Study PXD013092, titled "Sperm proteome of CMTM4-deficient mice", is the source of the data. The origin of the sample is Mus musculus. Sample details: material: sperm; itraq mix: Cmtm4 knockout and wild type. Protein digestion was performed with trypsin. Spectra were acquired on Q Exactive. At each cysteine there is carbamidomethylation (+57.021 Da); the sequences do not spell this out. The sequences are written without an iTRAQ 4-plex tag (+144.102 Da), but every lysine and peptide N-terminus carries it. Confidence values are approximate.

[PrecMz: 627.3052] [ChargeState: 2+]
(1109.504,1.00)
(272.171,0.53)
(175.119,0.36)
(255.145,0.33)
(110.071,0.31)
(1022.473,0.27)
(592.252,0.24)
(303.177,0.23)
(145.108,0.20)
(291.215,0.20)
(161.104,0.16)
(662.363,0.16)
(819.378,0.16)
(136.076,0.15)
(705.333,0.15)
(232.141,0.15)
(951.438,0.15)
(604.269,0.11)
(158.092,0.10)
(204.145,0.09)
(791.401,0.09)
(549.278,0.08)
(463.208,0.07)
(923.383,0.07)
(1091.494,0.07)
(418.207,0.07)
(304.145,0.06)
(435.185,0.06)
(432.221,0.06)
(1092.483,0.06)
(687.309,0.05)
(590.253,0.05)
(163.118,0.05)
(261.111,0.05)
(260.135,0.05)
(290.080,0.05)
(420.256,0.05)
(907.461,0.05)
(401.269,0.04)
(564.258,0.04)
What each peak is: 175.12 (y1), 272.17 (y2), 549.28 (y4), 662.36 (y5), 791.40 (y6), 951.44 (y7), 1022.47 (y8), 232.14 (b1), 303.18 (b2), 463.21 (b3), 592.25 (b4), 705.33 (b5), 819.38 (b6), 158.09 (y1-NH3), 255.15 (y2-NH3), 418.21 (y3-NH3), 204.15 (a1), 564.26 (a4), 290.08 (int. CE), 136.08 (imm Y), 145.11 (whole tag)
Best candidate: SACELNYPR - near certain, 99%
Theoretical neutral mass: 1252.5992 Da | Error: -2.7 ppm | Explained intensity: 59% | Bond coverage: 8 of 8 | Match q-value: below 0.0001 | Protein match: Coiled-coil domain-containing protein 27 (Ccdc27, Q3V036) | Taxon: Mus musculus